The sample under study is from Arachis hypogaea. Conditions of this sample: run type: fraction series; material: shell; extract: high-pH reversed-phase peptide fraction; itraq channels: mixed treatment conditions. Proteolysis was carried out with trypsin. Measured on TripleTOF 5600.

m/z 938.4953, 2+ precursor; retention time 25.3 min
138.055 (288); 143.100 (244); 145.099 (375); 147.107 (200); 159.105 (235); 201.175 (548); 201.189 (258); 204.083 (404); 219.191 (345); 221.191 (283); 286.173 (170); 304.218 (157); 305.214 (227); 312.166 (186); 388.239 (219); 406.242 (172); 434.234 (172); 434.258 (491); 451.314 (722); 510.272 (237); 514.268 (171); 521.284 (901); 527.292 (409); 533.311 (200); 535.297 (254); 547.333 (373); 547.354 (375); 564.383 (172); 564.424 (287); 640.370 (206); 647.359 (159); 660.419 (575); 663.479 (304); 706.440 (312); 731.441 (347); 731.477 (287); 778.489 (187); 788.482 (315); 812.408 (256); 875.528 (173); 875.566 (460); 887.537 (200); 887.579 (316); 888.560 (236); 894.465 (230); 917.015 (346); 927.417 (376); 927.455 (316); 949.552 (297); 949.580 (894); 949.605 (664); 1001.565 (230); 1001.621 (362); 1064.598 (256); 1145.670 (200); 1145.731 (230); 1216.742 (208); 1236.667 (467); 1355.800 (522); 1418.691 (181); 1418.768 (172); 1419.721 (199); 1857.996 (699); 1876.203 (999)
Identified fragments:
| m/z | ion |
|---|---|
| 312.17 | y3-NH3 |
| 510.27 | y5-NH3 |
| 521.28 | b2 |
| 527.29 | y5 |
| 640.37 | y6 |
| 812.41 | b4 |
| 927.42 | b5 |
| 949.58 | y9 |
| 1064.60 | y10 |
First choice: [iTRAQ8plex]-TDYQDPIVLPTGPR [good]
Elemental formula: C77[13C]7H134N21[15N]O26; Intensity explained: 18%; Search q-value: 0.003; Observed mass: 1874.976 Da; Order not fixed by the main ion series: T1-D2, Y3-Q4, P6-V8, P10-R14